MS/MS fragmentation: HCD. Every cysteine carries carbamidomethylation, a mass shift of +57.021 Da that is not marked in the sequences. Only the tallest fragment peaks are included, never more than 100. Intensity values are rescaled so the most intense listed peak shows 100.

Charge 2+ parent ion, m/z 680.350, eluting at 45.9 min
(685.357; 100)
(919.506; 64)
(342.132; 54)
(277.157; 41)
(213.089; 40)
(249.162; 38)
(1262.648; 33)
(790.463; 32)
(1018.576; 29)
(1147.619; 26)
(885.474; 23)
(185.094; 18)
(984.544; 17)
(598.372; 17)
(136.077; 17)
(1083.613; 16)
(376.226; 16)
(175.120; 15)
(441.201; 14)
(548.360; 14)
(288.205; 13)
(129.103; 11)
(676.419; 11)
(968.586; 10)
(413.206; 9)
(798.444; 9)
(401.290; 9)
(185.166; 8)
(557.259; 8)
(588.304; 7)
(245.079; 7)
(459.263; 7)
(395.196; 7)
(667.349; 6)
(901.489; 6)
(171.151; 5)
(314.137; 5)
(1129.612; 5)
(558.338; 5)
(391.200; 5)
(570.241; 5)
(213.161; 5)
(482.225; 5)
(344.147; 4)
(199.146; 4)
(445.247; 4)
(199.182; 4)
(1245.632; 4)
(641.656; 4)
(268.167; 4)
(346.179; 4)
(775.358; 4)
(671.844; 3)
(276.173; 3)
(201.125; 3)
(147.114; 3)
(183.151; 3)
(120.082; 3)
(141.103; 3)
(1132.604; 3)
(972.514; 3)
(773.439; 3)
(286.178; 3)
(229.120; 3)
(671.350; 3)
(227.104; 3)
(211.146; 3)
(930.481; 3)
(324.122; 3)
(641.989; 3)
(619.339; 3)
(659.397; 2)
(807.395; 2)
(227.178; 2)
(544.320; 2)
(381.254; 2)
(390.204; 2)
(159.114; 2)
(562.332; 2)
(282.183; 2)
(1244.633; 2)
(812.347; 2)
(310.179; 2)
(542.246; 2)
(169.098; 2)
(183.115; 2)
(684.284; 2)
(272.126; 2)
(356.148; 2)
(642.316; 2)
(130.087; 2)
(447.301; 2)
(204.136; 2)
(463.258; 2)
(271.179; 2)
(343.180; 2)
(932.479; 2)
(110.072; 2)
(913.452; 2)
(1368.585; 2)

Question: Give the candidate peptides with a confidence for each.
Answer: {"PDEVENQFILR": "90%"}

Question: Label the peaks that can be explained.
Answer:
m/z 120.082: imm(F)
m/z 175.120: y1
m/z 185.094: a2
m/z 199.182: internal-IL-CO
m/z 201.125: internal-EV-CO
m/z 213.089: b2
m/z 227.178: internal-IL
m/z 229.120: internal-EV
m/z 245.079: internal-DE
m/z 271.179: y2-NH3
m/z 288.205: y2
m/z 314.137: a3
m/z 324.122: b3-H2O
m/z 342.132: b3
m/z 344.147: internal-DEV
m/z 401.290: y3
m/z 413.206: a4
m/z 441.201: b4
m/z 542.246: a5
m/z 548.360: y4
m/z 570.241: b5
m/z 659.397: y5-NH3
m/z 671.350: prec-H2O(2+)
m/z 671.844: prec-NH3(2+)
m/z 676.419: y5
m/z 684.284: b6
m/z 773.439: y6-NH3
m/z 790.463: y6
m/z 812.347: b7
m/z 901.489: y7-H2O
m/z 919.506: y7
m/z 1018.576: y8
m/z 1129.612: y9-H2O
m/z 1147.619: y9
m/z 1244.633: y10-H2O
m/z 1262.648: y10
Apparently also in the isolation window: YIVVSLPPTGEGK, 2+, precursor 680.38. Ions: y1 147.114, y2 204.136, b2 277.157, b3 376.226, y4 390.204, b5 562.332, y6 588.304, y7 685.357, y8 798.444, y9 885.474, y10 984.544, y11 1083.613